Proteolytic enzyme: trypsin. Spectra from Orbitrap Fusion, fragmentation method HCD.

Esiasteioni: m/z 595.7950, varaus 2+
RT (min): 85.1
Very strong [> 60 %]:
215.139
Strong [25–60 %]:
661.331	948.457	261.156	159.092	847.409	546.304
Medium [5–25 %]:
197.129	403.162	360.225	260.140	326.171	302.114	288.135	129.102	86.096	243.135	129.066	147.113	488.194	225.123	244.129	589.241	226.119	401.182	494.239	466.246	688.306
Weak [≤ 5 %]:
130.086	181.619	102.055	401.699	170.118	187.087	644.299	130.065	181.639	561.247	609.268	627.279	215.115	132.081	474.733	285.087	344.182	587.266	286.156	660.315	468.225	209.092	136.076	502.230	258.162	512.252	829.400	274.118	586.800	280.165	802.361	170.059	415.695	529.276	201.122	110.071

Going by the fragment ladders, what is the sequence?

The precursor is at m/z 595.7950, its charge is 2+, and its neutral mass is 1189.575 Da.

y ions in order from the C-terminus, measured from water plus a proton (19.018):
y1 147.113: +128.095 = K
y2 261.156: +114.043 = N
y3 360.225: +99.069 = V
y4 546.304: +186.079 = W
y5 661.331: +115.027 = D
y6 847.409: +186.078 = W
y7 948.457: +101.048 = T
From the last y ion to the whole peptide (MH+): 242.13 = a gap, perhaps E + L/I, or K + N

b ladder, starting at 1.007 for a proton, read from the N-terminus:
b2 243.135: +242.128 = a gap, perhaps E + L/I, or K + N
b3 344.182: +101.047 = T

That gives [242.128 Da]TWDWVNK; these steps do not settle the rest.

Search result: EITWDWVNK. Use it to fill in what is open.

Gap 242.128 -> EI (242.127)
The whole peptide comes to 1189.577 Da, against 1189.575 measured.

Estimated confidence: 0.99
Interpreted peaks:
* 86.096 = L/I immonium
* 102.055 = a1
* 129.102 = y1-H2O
* 130.086 = y1-NH3
* 147.113 = y1
* 159.092 = W immonium
* 215.139 = a2
* 225.123 = b2-H2O
* 243.135 = b2
* 244.129 = y2-NH3
* 258.162 = int. WV-CO
* 260.140 = int. TW-CO
* 261.156 = y2
* 274.118 = int. WD-CO
* 286.156 = int. WV
* 288.135 = int. TW
* 302.114 = int. WD
* 326.171 = b3-H2O
* 344.182 = b3
* 360.225 = y3
* 401.182 = int. DWV
* 403.162 = int. TWD
* 415.695 = y6-NH3++
* 474.733 = y7++
* 488.194 = int. WDW
* 512.252 = b4-H2O
* 529.276 = y4-NH3
* 546.304 = y4
* 587.266 = int. WDWV
* 589.241 = int. TWDW
* 627.279 = b5-H2O
* 644.299 = y5-NH3
* 661.331 = y5
* 829.400 = y6-H2O
* 847.409 = y6
* 948.457 = y7